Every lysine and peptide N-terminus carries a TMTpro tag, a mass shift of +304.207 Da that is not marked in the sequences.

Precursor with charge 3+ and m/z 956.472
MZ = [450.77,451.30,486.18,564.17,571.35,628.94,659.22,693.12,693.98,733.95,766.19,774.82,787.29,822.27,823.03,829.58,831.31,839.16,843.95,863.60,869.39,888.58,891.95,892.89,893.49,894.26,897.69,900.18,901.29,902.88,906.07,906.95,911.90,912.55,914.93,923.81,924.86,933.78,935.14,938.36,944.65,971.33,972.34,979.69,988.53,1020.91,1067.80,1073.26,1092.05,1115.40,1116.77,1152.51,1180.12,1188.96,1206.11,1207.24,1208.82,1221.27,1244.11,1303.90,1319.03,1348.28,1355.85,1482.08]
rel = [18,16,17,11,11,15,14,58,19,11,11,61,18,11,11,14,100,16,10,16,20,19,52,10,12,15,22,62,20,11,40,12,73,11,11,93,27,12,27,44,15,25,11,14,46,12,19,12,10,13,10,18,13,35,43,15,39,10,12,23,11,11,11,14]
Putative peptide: GALIGALAGNNEYINAEGTNEQTQD (confidence 90%)
Modified residues: only the fixed ones; Intensity explained: 49%; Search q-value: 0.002; Measured neutral mass: 2866.394 Da
Peak assignments: 659.22: b4, 693.12: b12 2+, 733.95: y6, 774.82: b13 2+, 787.29: b6, 822.27: b14-H2O 2+, 831.31: b14 2+, 888.58: b15 2+, 891.95: y8, 892.89: y8 iso1, 900.18: b7, 901.29: b7 iso1, 914.93: b16-H2O 2+, 923.81: b16 2+, 971.33: b8, 972.34: b8 iso1, 988.53: b17 2+, 1092.05: y10, 1115.40: b20-H2O 2+, 1188.96: b21 2+, 1206.11: y11, 1207.24: y11 iso1

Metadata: The origin of the sample is Bacillus phage SPO1. Recorded for this sample: material: phage-infected cell lysate; extract: soluble protein after heat treatment (PISA); multiplexed conditions: buffer control, 3′3′-cGAMP 200 µM, 3′3′-cGG 200 µM; heat gradient 48–58 °C. Protein cleavage by trypsin. Acquired on Orbitrap Eclipse with CID. MS2 resolution: low (0.5 m/z tolerance).